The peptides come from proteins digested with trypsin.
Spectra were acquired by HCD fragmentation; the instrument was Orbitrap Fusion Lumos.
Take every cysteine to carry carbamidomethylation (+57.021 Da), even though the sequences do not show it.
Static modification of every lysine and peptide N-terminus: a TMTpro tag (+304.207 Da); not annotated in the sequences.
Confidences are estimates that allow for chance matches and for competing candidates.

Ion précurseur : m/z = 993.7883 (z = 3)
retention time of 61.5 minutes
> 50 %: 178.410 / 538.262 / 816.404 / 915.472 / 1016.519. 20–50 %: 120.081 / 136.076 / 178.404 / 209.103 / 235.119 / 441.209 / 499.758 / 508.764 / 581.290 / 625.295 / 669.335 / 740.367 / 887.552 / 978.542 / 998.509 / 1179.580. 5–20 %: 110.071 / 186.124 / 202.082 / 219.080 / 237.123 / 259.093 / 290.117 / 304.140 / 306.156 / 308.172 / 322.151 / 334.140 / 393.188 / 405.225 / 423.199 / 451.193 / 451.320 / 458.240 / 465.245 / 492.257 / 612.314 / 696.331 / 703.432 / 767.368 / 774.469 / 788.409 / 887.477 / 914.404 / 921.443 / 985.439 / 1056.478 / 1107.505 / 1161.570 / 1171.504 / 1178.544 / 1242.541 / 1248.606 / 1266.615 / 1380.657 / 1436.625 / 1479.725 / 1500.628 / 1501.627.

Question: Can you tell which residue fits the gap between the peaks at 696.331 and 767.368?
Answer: Peak-to-peak difference 71.037; matches alanine (A), residue mass 71.037.

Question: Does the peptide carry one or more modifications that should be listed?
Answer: Yes, modified as follows: oxidation on M17.

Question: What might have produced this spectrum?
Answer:
* CFGFVTYSNVEEADAAM(+15.99)AASPHAVD (99%)

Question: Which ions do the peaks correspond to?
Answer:
ion	m/z
Imm-H	110.071
Imm-F	120.081
Imm-Y	136.076
internal-SN	202.082
internal-HA	209.103
internal-AM(+15.99)	219.080
internal-PH	235.119
internal-EE	259.093
internal-AAM(+15.99)	290.117
internal-SPH-H2O	304.140
internal-PHA	306.156
internal-HAV	308.172
internal-SPH	322.151
internal-ASPH	393.188
internal-PHAV	405.225
y4-H2O	423.199
y4	441.209
b1	465.245
y5	538.262
b2	612.314
y6	625.295
b3	669.335
y7	696.331
y8	767.368
a4	788.409
b4	816.404
a5	887.477
y9	914.404
b5	915.472
y10-CH4SO	921.443
y10	985.439
b6-H2O	998.509
b6	1016.519
y11	1056.478
y12-CH4SO	1107.505
b7-H2O	1161.570
y12	1171.504
y13-CH4SO	1178.544
b7	1179.580
y13	1242.541
b8-H2O	1248.606
b8	1266.615
b9	1380.657
y15-CH4SO	1436.625
b10	1479.725
y15	1500.628
y15 13C	1501.627

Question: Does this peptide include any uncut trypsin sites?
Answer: It has none.

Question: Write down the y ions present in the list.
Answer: y4, y5, y6, y7, y8, y9, y10, y11, y12, y13 and y15.

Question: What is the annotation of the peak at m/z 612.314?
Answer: The peak at m/z 612.314 comes from b2, that is, the first 2 residues (CF), charge 1+.